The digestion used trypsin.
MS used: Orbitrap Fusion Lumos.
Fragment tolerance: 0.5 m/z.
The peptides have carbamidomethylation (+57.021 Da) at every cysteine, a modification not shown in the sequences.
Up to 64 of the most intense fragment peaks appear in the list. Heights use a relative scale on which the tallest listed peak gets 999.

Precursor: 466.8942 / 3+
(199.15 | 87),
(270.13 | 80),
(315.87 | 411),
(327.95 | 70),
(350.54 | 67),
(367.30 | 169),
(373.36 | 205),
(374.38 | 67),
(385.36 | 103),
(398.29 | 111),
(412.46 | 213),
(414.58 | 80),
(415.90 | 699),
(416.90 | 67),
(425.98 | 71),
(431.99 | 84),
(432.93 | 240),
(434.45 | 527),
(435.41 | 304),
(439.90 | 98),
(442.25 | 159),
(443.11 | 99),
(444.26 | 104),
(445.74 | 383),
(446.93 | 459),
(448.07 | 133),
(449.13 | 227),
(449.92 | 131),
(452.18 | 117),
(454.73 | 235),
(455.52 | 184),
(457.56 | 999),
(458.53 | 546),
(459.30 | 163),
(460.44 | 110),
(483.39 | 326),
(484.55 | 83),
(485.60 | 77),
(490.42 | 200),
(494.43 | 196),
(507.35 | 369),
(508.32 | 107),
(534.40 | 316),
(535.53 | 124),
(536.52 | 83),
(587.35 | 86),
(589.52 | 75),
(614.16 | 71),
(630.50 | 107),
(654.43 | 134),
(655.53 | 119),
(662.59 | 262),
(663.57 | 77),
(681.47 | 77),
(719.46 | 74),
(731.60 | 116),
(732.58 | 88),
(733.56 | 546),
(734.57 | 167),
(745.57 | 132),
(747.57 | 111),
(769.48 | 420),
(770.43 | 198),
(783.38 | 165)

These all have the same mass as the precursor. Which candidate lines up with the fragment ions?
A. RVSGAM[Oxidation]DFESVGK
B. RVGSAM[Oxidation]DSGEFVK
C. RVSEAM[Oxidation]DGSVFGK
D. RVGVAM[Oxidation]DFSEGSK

RVGVAM[Oxidation]DFSEGSK (D). Matched b and y ions stand at 2 for A, 2 for B, 2 for C and 15 for D.

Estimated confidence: 98%
Ions assigned: b6++ (315.87), y6++ (327.95), b7++ (373.36), y7++ (385.36), b4 (412.46), b8++ (446.93), b5 (483.39), b5 M+1 (484.55), y9++ (494.43), y5 (507.35), y5 M+1 (508.32), b6 (630.50), y6 (654.43), b7 (745.57), y7 (769.48), y7 M+1 (770.43)